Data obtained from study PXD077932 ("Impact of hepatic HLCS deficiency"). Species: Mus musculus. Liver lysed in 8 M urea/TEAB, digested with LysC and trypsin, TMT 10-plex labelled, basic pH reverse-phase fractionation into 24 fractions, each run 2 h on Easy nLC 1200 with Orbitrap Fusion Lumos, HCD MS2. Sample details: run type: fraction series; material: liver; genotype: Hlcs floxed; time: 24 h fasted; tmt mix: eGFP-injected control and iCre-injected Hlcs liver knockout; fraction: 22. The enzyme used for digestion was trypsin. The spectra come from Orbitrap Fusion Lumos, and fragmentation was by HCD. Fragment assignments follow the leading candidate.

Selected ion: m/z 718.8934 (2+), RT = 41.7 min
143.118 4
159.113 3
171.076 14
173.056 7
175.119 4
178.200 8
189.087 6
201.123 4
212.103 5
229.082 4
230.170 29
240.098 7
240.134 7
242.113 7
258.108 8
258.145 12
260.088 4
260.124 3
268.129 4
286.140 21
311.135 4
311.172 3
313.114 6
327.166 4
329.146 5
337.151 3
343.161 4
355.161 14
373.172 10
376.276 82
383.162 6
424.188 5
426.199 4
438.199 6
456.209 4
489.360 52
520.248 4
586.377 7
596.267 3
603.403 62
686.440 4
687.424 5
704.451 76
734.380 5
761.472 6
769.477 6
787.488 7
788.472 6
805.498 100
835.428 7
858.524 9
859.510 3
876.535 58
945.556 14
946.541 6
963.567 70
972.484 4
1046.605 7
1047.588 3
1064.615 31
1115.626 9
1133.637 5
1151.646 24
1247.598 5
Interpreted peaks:
376.28	y1
489.36	y2
603.40	y3
704.45	y4
805.50	y5
876.54	y6
963.57	y7
1064.62	y8
1151.65	y9
173.06	b2
286.14	b3
373.17	b4
586.38	y3-17
686.44	y4-18
687.42	y4-17
787.49	y5-18
788.47	y5-17
858.52	y6-18
859.51	y6-17
945.56	y7-18
946.54	y7-17
1046.61	y8-18
1047.59	y8-17
1133.64	y9-18
268.13	b3-18
355.16	b4-18
456.21	b5-18
258.15	a3
171.08	internal ST-18
189.09	internal ST
201.12	internal LS
242.11	internal TSA-18
260.12	internal TSA
230.17	cleaved tag
Peptide candidates:
1) DGLSTSATTNLK[TMT6plex], 99%
Mods: a TMT 6/10/11-plex tag on K12; Chemical formula: C57[13C]4H106N15[15N]O23; Mass error: +0.1 ppm; Bonds covered: 10 of 11; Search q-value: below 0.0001; Protein: Apolipoprotein B-100 (Apob, E9Q414); Order not shown by the fragments: D1-G2